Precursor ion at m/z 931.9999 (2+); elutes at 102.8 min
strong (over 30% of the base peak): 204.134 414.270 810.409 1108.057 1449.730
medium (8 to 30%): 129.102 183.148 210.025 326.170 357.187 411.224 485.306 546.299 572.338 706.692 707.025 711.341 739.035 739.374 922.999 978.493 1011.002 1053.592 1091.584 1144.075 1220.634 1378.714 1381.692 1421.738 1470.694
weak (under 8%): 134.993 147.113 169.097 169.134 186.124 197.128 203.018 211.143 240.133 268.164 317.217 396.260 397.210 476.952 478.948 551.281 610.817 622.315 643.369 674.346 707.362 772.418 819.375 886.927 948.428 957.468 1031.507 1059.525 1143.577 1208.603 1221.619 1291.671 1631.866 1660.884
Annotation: [(129.10, "y(1)-18"), (147.11, "y(1)"), (169.10, "PA internal"), (169.13, "VP-28 internal"), (183.15, "PL-28 internal"), (186.12, "y(2)-18"), (197.13, "VP internal"), (204.13, "y(2)"), (211.14, "PL internal"), (268.16, "VPA internal"), (317.22, "y(3)"), (326.17, "PEV internal"), (357.19, "b(3)"), (396.26, "y(4)-18"), (397.21, "EVPA internal"), (411.22, "PALE internal"), (414.27, "y(4)"), (485.31, "y(5)"), (546.30, "b(10)^2+"), (572.34, "y(6)"), (610.82, "b(11)^2+"), (643.37, "y(7)"), (711.34, "b(6)"), (772.42, "y(8)"), (810.41, "b(7)"), (923.00, "precursor-18^2+"), (978.49, "b(9)"), (1053.59, "y(11)"), (1091.58, "b(10)"), (1220.63, "b(11)"), (1291.67, "b(12)"), (1421.74, "a(14)"), (1449.73, "b(14)")]
First choice: [Acetyl]-ASRQPEVPALEASAPLGK - near certain, 99%
Modifications: acetylation on the N-terminus; Chemical formula: C81H135N23O27; Share of listed intensity explained: 65%; Source protein: Putative monooxygenase p33MONOX (KIAA1191, Q96A73); Organism: Homo sapiens; Measured neutral mass: 1861.985 Da; Order taken from the database: A1-R3, Q4-E6, P8-A9

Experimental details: Species listed for the study: Homo sapiens and Mus musculus. The protein sample was treated with trypsin for digestion. Instrument for these spectra: Q Exactive.